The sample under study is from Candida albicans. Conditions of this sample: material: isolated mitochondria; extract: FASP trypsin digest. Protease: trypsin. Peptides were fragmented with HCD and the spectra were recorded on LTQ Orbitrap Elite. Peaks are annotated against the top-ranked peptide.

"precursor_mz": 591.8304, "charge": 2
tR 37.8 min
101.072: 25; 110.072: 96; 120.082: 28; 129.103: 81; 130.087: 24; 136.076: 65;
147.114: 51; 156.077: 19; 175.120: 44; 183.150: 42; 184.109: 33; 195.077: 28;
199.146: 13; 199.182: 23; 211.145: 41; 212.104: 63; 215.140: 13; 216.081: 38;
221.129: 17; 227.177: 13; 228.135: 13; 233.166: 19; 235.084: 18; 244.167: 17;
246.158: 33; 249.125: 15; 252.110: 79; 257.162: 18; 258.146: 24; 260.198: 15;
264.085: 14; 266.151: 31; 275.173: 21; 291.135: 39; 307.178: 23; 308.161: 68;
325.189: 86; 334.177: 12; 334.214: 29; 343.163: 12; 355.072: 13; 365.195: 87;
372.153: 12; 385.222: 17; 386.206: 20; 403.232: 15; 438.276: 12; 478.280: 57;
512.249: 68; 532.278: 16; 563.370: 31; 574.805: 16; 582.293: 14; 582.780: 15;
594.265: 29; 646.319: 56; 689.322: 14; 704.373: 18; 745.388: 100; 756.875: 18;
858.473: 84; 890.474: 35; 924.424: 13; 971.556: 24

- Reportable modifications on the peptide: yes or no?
  No, nothing to report.

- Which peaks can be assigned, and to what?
  y1	147.11
y2	275.17
y3	403.23
y4	532.28
y5	646.32
y6	745.39
y7	858.47
y8	971.56
b2	212.10
b3	325.19
b4	438.28
y1-H2O	129.10
y1-NH3	130.09
y2-H2O	257.16
y2-NH3	258.15
y3-H2O	385.22
y3-NH3	386.21
b2-NH3	195.08
b3-H2O	307.18
b3-NH3	308.16
b8-H2O	890.47
a2	184.11
internal-VNE	343.16
internal-NEQ	372.15
imm. Q	101.07

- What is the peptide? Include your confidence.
  NPLIVNEQQK
Probability: 99%

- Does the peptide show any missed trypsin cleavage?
  None.

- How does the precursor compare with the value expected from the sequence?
  Theoretical m/z 591.8275; mass error +4.9 ppm.

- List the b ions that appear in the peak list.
  b2, b3 and b4.

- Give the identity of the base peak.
  Peak m/z 745.388 -> y6: the last 6 residues (VNEQQK), charge 1+.